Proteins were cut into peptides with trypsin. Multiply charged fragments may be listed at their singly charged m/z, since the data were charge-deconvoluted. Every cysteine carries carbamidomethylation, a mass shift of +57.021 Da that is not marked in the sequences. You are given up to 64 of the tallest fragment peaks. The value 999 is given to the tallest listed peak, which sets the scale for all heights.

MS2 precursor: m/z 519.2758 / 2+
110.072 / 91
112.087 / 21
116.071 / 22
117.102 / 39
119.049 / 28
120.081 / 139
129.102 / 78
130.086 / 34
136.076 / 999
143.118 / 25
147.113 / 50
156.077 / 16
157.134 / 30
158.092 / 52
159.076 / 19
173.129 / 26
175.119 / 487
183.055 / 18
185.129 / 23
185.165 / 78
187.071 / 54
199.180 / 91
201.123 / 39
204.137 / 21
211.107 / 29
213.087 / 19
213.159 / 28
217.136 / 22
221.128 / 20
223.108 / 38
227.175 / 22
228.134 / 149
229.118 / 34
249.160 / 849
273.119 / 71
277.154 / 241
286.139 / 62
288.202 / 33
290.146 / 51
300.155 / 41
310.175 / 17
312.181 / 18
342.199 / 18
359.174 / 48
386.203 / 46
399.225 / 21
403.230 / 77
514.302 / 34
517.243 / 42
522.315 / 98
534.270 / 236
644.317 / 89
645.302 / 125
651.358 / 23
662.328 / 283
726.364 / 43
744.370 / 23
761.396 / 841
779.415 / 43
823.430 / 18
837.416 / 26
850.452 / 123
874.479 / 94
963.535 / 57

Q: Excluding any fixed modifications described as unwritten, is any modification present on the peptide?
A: Modifications to report: none.

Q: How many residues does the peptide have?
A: Residue count: 8.

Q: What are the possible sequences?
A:
#1 YIVQMLDR (confidence 99%)

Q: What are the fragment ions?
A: {"y1+": 175.12, "y2+": 290.15, "y3+": 403.23, "y4+": 534.27, "y5+": 662.33, "y6+": 761.40, "y7+": 874.48, "b2+": 277.15, "y1-NH3+": 158.09, "y2-NH3+": 273.12, "y3-NH3+": 386.20, "y4-NH3+": 517.24, "y5-H2O+": 644.32, "y5-NH3+": 645.30, "y6-NH3+": 744.37, "a2+": 249.16, "internal-IV-CO": 185.17, "internal-LD-CO": 201.12, "internal-IV": 213.16, "internal-VQ": 228.13, "internal-LD": 229.12, "internal-VQM": 359.17, "immonium R-NH3": 112.09, "immonium Y": 136.08}

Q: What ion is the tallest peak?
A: Peak m/z 136.076 -> immonium Y: the immonium ion of tyrosine.